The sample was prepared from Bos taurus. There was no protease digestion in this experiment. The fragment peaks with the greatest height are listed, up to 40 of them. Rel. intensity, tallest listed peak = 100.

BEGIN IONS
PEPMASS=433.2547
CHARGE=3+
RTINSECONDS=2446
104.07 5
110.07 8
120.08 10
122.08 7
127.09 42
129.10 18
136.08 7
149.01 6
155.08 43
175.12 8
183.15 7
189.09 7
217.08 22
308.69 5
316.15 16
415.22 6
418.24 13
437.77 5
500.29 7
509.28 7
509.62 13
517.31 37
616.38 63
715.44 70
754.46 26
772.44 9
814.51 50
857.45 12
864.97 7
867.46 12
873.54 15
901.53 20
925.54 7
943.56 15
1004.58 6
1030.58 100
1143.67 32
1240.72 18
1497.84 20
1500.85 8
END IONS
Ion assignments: y1 = 175.12, y3 = 418.24, y4 = 517.31, y5 = 616.38, y5(2+) = 308.69, y6 = 715.44, y7 = 814.51, y8 = 943.56, y9 = 1030.58, y10 = 1143.67, y11 = 1240.72, b2 = 155.08, y4-17 = 500.29, y8-18 = 925.54, a2 = 127.09, int(SE-28) = 189.09, int(SE) = 217.08, int(SEV) = 316.15, int(SEVV) = 415.22
Leading candidate: GPISEVVVVKDR
Match confidence: secure
Other possibilities: none in contention
Modified residues: none; Molecular formula: C57H100N16O18; Monoisotopic mass: 1296.7402 Da; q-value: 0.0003; Protein: RNA binding motif protein 3 (RBM3, F6RBQ9); Protein positions: 30-41; Protein's organism: Bos taurus